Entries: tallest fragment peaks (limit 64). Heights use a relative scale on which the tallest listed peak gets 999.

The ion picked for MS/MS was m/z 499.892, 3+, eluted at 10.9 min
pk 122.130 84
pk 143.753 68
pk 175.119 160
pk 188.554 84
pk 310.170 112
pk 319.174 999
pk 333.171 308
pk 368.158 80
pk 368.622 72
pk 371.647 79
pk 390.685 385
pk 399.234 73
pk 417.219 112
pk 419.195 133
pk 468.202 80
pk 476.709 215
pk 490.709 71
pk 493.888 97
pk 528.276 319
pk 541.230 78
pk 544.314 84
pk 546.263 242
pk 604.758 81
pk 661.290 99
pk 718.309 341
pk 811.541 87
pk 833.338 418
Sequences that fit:
1) LREEHDGDENQR (prob. 99%)
Chemical formula: C58H92N22O25 | Bonds covered: 8 of 11 | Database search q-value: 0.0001 | Precursor neutral mass: 1496.654 Da | Order taken from the database: L1-E3, N10-Q11
Fragment assignments: y1 = 175.12; b5++ = 333.17; b6++ = 390.69; b3 = 399.23; y3 = 417.22; b7++ = 419.20; b8++ = 476.71; parent-H2O+++ = 493.89; b4 = 528.28; b9++ = 541.23; y4 = 546.26; y5 = 661.29; y6 = 718.31; y7 = 833.34

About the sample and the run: Taxon: Marchantia polymorpha. Enzymatic digestion was performed using trypsin. Instrument: Orbitrap Exploris 480; fragmentation: HCD.